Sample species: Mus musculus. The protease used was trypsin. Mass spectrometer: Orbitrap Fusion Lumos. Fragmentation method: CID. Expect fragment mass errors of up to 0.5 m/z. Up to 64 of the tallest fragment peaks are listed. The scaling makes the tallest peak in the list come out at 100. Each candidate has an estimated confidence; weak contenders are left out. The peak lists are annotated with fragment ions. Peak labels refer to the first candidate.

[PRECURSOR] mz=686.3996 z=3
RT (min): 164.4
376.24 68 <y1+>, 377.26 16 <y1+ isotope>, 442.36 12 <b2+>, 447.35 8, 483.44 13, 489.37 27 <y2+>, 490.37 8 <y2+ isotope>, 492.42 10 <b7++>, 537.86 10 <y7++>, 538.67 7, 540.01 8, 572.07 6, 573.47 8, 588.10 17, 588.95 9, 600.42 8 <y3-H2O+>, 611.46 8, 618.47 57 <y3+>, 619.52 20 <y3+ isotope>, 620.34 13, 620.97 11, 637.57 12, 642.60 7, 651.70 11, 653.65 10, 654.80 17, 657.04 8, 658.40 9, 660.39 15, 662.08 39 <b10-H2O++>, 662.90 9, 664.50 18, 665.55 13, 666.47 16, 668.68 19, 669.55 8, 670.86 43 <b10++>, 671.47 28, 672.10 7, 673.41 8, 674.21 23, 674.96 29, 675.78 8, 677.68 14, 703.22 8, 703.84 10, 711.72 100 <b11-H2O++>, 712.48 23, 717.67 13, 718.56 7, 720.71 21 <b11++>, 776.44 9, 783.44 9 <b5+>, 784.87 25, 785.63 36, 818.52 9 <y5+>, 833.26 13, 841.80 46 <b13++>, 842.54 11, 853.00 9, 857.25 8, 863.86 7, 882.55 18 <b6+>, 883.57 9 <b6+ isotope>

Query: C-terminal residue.
It is lysine (K).

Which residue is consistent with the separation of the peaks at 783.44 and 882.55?
A residue mass of 99.07, that of valine (V), matches the observed gap of 99.11.

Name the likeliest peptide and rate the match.
#1 (tmt)-VLDPEVTQQTVELK(tmt) [high, 99%]

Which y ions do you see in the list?
y1, y2, y3, y5 and y7.